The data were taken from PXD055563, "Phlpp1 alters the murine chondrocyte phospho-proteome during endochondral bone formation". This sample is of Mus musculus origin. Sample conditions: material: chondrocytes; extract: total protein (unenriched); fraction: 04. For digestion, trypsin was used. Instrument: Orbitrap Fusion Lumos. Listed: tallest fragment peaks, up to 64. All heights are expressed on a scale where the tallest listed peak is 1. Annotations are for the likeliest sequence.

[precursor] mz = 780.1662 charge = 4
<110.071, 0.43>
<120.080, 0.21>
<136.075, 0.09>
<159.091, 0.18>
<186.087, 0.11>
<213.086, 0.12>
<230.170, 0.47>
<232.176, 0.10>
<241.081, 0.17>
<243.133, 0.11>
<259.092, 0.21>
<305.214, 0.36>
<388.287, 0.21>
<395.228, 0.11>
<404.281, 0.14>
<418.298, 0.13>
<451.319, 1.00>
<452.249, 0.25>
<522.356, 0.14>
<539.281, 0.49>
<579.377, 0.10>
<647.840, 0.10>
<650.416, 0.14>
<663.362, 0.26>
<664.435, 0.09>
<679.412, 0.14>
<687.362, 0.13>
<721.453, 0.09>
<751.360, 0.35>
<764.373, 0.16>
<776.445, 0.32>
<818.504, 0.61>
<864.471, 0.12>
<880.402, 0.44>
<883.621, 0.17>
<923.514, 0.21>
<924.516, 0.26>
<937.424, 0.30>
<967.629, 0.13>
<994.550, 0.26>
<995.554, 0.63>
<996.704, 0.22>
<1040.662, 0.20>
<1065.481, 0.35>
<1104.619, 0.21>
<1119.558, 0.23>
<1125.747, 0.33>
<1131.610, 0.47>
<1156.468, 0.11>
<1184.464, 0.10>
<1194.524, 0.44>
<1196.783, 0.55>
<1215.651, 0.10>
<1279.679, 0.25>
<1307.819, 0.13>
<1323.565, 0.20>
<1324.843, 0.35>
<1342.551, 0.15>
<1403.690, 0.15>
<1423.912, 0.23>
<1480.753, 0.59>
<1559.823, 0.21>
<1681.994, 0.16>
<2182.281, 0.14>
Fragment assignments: 305.214 (whole tag) | 451.319 (y1) | 452.249 (b1) | 539.281 (b2) | 687.362 (b4-64) | 751.360 (b4) | 880.402 (b5) | 883.621 (y2) | 937.424 (b6) | 996.704 (y3) | 1065.481 (b7) | 1125.747 (y4) | 1194.524 (b8) | 1196.783 (y5) | 1307.819 (y6-17) | 1323.565 (b9) | 1324.843 (y6) | 1423.912 (y7) | 1681.994 (y9)
Best candidate: [+304.2071]-M[+15.9949]SPDEGQEELEEVQAELK[+304.2071]K[+304.2071] (0.99)
Molecular formula: C115[13C]21H224N26[15N]6O47S
Theoretical neutral mass: 3116.6369 Da
Intensity explained: 41%
Bond coverage: 16 of 18
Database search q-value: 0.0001
Taxon: Mus musculus
Measured neutral mass: 3116.636 Da
Residues the ladder does not order: P3-D4
Probable co-eluting peptide: [+304.2071]-QTELFAHFIQPAAQK[+304.2071], charge 3, m/z 779.78; its peaks: 579.377 (y2) | 650.416 (y3) | 663.362 (b3) | 721.453 (y4) | 776.445 (b4) | 818.504 (y5) | 923.514 (b5) | 994.550 (b6) | 1131.610 (b7)